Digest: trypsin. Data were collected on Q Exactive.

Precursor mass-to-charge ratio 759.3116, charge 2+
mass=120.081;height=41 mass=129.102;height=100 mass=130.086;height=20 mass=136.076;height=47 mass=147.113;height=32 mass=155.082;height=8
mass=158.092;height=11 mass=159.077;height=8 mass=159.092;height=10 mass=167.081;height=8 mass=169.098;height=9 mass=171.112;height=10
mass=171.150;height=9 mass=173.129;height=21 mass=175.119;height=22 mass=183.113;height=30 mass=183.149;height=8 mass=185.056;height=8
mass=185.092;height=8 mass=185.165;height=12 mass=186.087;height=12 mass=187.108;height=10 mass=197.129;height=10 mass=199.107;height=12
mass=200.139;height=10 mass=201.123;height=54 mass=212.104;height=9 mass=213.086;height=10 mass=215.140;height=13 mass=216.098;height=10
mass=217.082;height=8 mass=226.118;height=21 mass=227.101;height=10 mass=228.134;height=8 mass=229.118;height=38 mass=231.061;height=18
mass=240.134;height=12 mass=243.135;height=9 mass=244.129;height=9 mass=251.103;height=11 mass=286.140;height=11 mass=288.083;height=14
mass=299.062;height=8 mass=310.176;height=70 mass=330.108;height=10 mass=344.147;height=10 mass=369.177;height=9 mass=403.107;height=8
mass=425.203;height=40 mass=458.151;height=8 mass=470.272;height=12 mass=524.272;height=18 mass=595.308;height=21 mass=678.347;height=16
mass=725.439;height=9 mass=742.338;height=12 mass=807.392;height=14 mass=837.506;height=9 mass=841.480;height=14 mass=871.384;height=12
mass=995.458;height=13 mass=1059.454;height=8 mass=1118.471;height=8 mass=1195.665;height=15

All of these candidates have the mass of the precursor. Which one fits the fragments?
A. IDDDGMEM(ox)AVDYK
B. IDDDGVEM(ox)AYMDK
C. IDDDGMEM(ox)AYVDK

The answer is A, IDDDGMEM(ox)AVDYK.

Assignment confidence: 0.99
What each peak is:
m/z 147.113: y1+ +K
m/z 310.176: y2+ +Y
m/z 425.203: y3+ +D
m/z 524.272: y4+ +V
m/z 595.308: y5+ +A
m/z 742.338: y6+ +M(ox)
m/z 871.384: y7+ +E
m/z 1059.454: y9+ +GM
m/z 229.118: b2+ +ID
m/z 344.147: b3+ +D
m/z 129.102: y1-H2O+
m/z 130.086: y1-NH3+
m/z 678.347: y6-CH4SO+
m/z 807.392: y7-CH4SO+
m/z 201.123: a2+
m/z 286.140: internal-AVD
m/z 288.083: internal-DDG
m/z 403.107: internal-DDDG
m/z 136.076: immonium Y